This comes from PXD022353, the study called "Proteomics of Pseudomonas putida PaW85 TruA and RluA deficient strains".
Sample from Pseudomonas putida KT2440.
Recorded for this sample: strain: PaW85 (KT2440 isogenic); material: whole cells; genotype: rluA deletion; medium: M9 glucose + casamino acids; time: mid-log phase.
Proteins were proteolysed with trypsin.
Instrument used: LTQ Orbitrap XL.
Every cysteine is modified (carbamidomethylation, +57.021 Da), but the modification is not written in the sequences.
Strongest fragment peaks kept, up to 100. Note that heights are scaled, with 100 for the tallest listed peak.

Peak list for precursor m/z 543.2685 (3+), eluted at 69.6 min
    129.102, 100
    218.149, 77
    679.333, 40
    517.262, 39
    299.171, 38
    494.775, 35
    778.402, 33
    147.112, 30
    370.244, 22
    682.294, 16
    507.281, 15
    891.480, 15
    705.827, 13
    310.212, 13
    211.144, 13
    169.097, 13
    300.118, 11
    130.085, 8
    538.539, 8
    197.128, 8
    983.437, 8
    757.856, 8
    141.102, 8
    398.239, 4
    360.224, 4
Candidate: IGDHMQIGMKPSDAK
Certainty: strong, 90%
Mods: none
Error: -1.3 ppm
Share of listed intensity explained: 60%
Bond coverage: 6 of 14
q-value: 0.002
Source protein: Ubiquinol--cytochrome c reductase, cytochrome c1 (petC, Q88N93)
Taxon: Pseudomonas putida
Measured neutral mass: 1626.784 Da
Residues whose order the peaks leave open: G2-Q6, I7-M9, P11-D13
Explained peaks:
* 147.11 = y1 +K
* 218.15 = y2 +A
* 517.26 = y5 +PSD
* 757.86 = y14^2
* 682.29 = b6
* 983.44 = b9 +IGM
* 705.83 = b13^2
* 129.10 = y1-18
* 130.09 = y1-17
* 299.17 = int(QIG)
* 300.12 = int(PSD)